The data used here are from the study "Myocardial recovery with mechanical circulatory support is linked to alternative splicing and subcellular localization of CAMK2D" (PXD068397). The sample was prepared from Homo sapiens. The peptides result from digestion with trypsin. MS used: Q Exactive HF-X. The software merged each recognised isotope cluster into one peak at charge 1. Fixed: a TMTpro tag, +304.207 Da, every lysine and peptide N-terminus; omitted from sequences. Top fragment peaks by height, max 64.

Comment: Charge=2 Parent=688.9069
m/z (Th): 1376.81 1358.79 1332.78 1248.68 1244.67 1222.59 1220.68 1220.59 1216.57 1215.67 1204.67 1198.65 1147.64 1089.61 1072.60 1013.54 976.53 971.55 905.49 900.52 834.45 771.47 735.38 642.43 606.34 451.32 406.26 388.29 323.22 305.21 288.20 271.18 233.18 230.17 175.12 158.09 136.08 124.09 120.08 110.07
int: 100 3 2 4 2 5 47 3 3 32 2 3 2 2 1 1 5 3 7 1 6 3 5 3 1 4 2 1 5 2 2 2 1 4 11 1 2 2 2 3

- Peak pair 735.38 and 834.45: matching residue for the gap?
  The match is valine (V): gap 99.07, residue mass 99.07.

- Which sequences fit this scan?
  TAEEVAALIR
Est. probability: 0.99

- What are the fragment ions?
  1376.81 precursor, 175.12 y1, 905.49 b6, 834.45 b5, 976.53 b7, 735.38 b4, 971.55 y9, 642.43 y6, 771.47 y7, 305.21 whole tag, 288.20 y2, 1089.61 b8, 406.26 b1, 271.18 y2-NH3, 606.34 b3, 900.52 y8, 158.09 y1-NH3

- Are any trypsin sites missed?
  No, none.

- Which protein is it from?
  Pre-mRNA-processing-splicing factor 8 (PRPF8, Q6P2Q9), residues 1841 to 1850.

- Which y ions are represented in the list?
  y1, y2, y6, y7, y8 and y9.